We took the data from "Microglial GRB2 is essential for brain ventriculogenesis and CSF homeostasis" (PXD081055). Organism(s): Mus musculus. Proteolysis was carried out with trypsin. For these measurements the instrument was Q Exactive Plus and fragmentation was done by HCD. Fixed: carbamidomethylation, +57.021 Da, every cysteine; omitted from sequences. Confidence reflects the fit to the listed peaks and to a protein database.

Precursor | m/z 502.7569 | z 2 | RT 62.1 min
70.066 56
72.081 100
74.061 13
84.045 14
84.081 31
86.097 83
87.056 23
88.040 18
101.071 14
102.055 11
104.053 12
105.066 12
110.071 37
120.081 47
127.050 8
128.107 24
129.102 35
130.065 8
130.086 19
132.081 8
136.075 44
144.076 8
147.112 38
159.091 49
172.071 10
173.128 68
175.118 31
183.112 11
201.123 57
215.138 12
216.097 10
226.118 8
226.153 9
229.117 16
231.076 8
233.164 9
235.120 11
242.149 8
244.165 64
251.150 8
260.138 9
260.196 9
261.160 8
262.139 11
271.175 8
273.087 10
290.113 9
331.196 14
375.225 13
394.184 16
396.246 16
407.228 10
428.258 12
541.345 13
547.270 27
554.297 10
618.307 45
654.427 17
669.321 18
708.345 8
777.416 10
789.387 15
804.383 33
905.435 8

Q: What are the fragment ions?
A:
| m/z | ion |
|---|---|
| 147.112 | y1 +K |
| 262.139 | y2 +D |
| 375.225 | y3 +L |
| 547.270 | y5 +GD |
| 618.307 | y6 +A |
| 804.383 | y7 +W |
| 905.435 | y8 +T |
| 201.123 | b2 +VT |
| 129.102 | y1-H2O |
| 130.086 | y1-NH3 |
| 394.184 | y7-NH3²⁺ |
| 183.112 | b2-H2O |
| 173.128 | a2 |
| 229.117 | int(DL) |
| 72.081 | V immonium |
| 74.061 | T immonium |
| 84.081 | K-NH3 immonium |
| 86.097 | L/I immonium |
| 88.040 | D immonium |
| 159.091 | W immonium |

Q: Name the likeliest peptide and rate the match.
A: {"VTWAGDLDK": "99%"}

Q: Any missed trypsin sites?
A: None.

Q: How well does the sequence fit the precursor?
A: Compared with the calculated m/z (502.7560), the error amounts to +1.8 ppm.

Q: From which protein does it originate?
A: Myelin protein zero-like protein 1 (Mpzl1, Q3TEW6), residues 107 to 115.

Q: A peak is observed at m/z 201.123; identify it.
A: m/z 201.123 represents b2, namely the first 2 residues (VT), charge 1+.